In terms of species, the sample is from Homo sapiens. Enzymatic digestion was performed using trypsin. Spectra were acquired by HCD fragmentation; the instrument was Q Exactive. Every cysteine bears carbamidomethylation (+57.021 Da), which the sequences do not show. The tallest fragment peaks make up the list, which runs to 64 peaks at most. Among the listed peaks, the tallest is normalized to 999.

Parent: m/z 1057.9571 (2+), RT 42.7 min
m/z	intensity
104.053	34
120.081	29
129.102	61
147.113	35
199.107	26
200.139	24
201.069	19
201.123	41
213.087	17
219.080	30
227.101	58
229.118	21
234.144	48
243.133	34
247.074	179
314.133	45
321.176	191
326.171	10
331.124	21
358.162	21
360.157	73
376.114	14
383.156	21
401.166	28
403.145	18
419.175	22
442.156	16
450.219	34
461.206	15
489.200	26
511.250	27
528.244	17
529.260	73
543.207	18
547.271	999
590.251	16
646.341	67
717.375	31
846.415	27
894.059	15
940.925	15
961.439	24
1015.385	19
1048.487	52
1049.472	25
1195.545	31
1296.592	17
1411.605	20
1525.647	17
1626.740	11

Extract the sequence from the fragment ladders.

The uncharged mass of the precursor at m/z 1057.9571 (2+) is 2113.900 Da.

Stepping through the y ions from the C-terminus, beginning from water plus a proton (19.018):
y1 147.113: +128.095 = K
y2 234.144: +87.031 = S
y3 321.176: +87.032 = S
y4 450.219: +129.043 = E
y5 547.271: +97.052 = P
y6 646.341: +99.070 = V
y7 717.375: +71.034 = A
y8 846.415: +129.040 = E
y9 961.439: +115.024 = D
y11 1195.545: +234.106 = a gap consistent with A + Y, or F + S, or H + P
y12 1296.592: +101.047 = T
Final y -> MH+: 818.31 = a gap of unknown composition

Reading from the N-terminal end, the b series starts at a proton (1.007):
b2 247.074: +246.067 = a gap consistent with D + M
b3 360.157: +113.083 = L/I
b4 489.200: +129.043 = E
b5 590.251: +101.051 = T

The complement of y 1296.592 lies 229.07 from b 590.251: a gap consistent with D + N

So far the sequence reads <gap 246.067>LET<gap 229.07>T<gap 234.106>DEAVPESSK, with masses in place of the unread parts. I and L are not distinguished.

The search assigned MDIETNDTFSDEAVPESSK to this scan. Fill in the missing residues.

246.067 Da is MD, whose residues add up to 246.067.
229.07 Da is ND, whose residues add up to 229.070.
234.106 Da is FS, whose residues add up to 234.100.
The peptide's calculated mass is 2113.900 Da.

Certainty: almost certain
Annotated peaks: y1 +K = 147.113, y2 +S = 234.144, y3 +S = 321.176, y4 +E = 450.219, y5 +P = 547.271, y6 +V = 646.341, y7 +A = 717.375, y8 +E = 846.415, y9 +D = 961.439, y11 +FS = 1195.545, y12 +T = 1296.592, b2 +MD = 247.074, b3 +I = 360.157, b4 +E = 489.200, b5 +T = 590.251, y1-H2O = 129.102, y5-H2O = 529.260, a2 = 219.080, a4 = 461.206, int PE-CO = 199.107, int DI-CO = 201.123, int PE = 227.101, int DI = 229.118, int IE = 243.133, int PES = 314.133, int VPE = 326.171, int TND = 331.124, int DIE = 358.162, int PESS = 401.166, int SDEA = 403.145, immonium M = 104.053, immonium F = 120.081